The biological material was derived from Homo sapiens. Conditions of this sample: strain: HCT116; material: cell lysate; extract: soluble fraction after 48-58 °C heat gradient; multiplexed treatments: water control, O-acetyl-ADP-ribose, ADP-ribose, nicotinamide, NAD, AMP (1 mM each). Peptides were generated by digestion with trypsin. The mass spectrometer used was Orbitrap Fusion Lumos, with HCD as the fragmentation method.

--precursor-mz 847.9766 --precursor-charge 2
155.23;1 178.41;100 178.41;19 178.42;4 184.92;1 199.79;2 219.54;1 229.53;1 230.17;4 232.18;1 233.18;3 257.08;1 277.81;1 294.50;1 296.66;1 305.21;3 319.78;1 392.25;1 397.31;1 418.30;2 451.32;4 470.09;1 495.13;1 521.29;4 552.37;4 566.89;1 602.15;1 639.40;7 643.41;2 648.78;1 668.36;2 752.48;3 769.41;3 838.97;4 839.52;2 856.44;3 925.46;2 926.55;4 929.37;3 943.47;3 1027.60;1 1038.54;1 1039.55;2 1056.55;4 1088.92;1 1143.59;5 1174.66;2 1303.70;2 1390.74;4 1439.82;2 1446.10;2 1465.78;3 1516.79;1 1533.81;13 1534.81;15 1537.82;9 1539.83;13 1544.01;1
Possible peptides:
- [+304.2071]-SEFTSSLSTK[+304.2071]	0.99
Precursor mass error: +0.2 ppm | Intensity explained: 23% | From protein: Serine/threonine-protein phosphatase 6 regulatory subunit 3 (PPP6R3, Q5H9R7) | Protein's organism: Homo sapiens | Precursor neutral mass: 1693.939 Da | Termini: one end was not made by the enzyme
Marked peaks: 451.32 y1, 552.37 y2, 639.40 y3, 752.48 y4, 839.52 y5, 926.55 y6, 1027.60 y7, 1174.66 y8, 1303.70 y9, 392.25 b1, 521.29 b2, 668.36 b3, 769.41 b4, 856.44 b5, 943.47 b6, 1056.55 b7, 1143.59 b8, 925.46 b6-18, 1038.54 b7-18, 838.97 precursor-18^2, 305.21 tag ion, 1039.55 b7-18 13C